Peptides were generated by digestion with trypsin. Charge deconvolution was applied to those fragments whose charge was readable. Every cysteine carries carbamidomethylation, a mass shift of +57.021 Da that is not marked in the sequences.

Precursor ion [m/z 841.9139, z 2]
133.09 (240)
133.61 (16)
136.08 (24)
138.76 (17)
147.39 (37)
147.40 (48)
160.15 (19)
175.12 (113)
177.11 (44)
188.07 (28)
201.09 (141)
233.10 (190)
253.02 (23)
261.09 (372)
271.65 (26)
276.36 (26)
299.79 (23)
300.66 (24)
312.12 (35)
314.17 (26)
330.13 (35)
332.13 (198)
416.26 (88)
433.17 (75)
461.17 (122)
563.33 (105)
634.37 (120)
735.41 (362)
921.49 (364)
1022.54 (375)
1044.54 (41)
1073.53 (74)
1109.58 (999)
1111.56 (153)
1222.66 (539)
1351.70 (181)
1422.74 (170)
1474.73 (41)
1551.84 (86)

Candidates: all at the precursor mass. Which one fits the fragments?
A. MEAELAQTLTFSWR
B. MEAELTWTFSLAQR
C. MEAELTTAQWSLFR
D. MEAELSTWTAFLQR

Candidate D. How many b and y ions match? 8 for A, 8 for B, 8 for C and 14 for D.

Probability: 99%
Fragment matches: [(175.12, "y1"), (201.09, "EA internal"), (233.10, "a2"), (261.09, "b2"), (312.12, "EAE-H2O internal"), (314.17, "AEL internal"), (330.13, "EAE internal"), (332.13, "b3"), (416.26, "y3"), (461.17, "b4"), (563.33, "y4"), (634.37, "y5"), (735.41, "y6"), (921.49, "y7"), (1022.54, "y8"), (1109.58, "y9"), (1222.66, "y10"), (1351.70, "y11"), (1422.74, "y12")]